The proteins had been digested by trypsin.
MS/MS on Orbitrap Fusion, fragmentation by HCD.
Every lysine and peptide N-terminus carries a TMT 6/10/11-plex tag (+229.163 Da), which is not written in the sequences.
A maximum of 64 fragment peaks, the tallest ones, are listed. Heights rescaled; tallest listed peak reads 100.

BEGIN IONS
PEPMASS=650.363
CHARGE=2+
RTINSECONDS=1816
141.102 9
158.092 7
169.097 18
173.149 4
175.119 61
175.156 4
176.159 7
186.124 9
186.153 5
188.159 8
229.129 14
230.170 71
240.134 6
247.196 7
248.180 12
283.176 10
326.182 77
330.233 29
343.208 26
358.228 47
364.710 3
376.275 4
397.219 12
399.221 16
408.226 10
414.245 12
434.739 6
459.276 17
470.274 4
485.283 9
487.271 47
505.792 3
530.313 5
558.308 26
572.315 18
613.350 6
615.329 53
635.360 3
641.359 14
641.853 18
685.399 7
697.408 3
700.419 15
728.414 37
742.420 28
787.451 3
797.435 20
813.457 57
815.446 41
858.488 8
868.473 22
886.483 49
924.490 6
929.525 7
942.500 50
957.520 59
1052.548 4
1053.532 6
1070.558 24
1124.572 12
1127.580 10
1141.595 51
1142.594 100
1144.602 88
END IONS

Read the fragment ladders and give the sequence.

From precursor m/z 650.363 and charge 2+, the neutral mass comes to 1298.711 Da.

y series (read from the C-terminus; start 19.018, water plus a proton):
y1 175.119: +156.101 = R
y3 343.208: +168.089 = perhaps A + P (order unknown)
y4 414.245: +71.037 = A
y5 485.283: +71.038 = A
y6 572.315: +87.032 = S
y7 685.399: +113.084 = L/I
y8 742.420: +57.021 = G
y9 813.457: +71.037 = A
y10 942.500: +129.043 = E
Step from the last y ion to MH+: 357.22 = Q with the terminal +229.16

From a start of one proton (1.007), the b ions read from the N-terminal end:
b1 358.228: +357.221 = Q with the terminal +229.16
b2 487.271: +129.043 = E
b3 558.308: +71.037 = A
b4 615.329: +57.021 = G
b5 728.414: +113.085 = L/I
b6 815.446: +87.032 = S
b7 886.483: +71.037 = A
b8 957.520: +71.037 = A
(MH+ - H2O) less the final b ion: 324.19 = a stretch that the mass alone does not identify

These singly charged ions give only part of the sequence: QEAGLSAA[gap 168.089]R. L is written for L/I.

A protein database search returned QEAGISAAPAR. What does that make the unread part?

Gap 168.089 -> PA (168.090)
Whole peptide: calculated 1298.715 Da, measured 1298.711.

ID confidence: very strong, 99%
Fragment matches:
y3-NH3 326.182
cleaved tag 230.170
y1 175.119
b8 957.520
y9 813.457
b4 615.329
y10 942.500
b7 886.483
b2 487.271
b1 358.228
b6 815.446
b5 728.414
a1 330.233
y8 742.420
b3 558.308
y3 343.208
b7-H2O 868.473
b6-H2O 797.435
y6 572.315
internal AP 169.097
p-NH3++ 641.853
a2 459.276
a5 700.419
p-H2O++ 641.359
y2-NH3 229.129
y4 414.245
y4-NH3 397.219
internal AP-CO 141.102
y5 485.283
a7 858.488
y1-NH3 158.092
y7 685.399
a8 929.525
y10-H2O 924.490
internal AAP 240.134
a3 530.313
a6 787.451